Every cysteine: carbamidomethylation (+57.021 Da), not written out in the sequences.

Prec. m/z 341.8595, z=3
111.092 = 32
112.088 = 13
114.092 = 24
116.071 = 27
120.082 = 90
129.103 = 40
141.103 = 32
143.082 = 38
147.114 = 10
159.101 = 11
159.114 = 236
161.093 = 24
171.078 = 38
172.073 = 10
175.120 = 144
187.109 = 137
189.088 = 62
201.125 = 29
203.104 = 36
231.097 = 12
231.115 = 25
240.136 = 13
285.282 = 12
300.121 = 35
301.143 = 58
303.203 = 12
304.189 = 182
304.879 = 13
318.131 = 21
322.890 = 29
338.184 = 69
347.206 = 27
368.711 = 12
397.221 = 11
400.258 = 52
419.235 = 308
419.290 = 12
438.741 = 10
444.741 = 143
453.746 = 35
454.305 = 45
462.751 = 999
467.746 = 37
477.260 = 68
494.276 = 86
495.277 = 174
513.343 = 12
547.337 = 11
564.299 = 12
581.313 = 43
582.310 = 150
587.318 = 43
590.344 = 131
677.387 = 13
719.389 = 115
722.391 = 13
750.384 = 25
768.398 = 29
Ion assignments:
112.088  imm R-NH3
159.114  a2
161.093  internal ST-CO
171.078  internal ST-H2O
175.120  y1
187.109  b2
189.088  internal ST
203.104  internal TE-CO
231.097  internal TE
300.121  internal STE-H2O
304.189  y4++
318.131  internal STE
338.184  y2
368.711  y5++
419.235  y6++
453.746  y7-H2O++
462.751  y7++
477.260  y3-NH3
590.344  y4-NH3
719.389  y5-NH3
Peptide: VSTELRYR (confidence 99%)
Molecular formula: C44H74N14O14; Explained intensity: 65%; Backbone bonds with an ion: 6 of 7; Measured neutral mass: 1022.557 Da; Order taken from the database: L5-R6

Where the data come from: This sample is of Homo sapiens origin. Digest: trypsin. Fragmentation by HCD.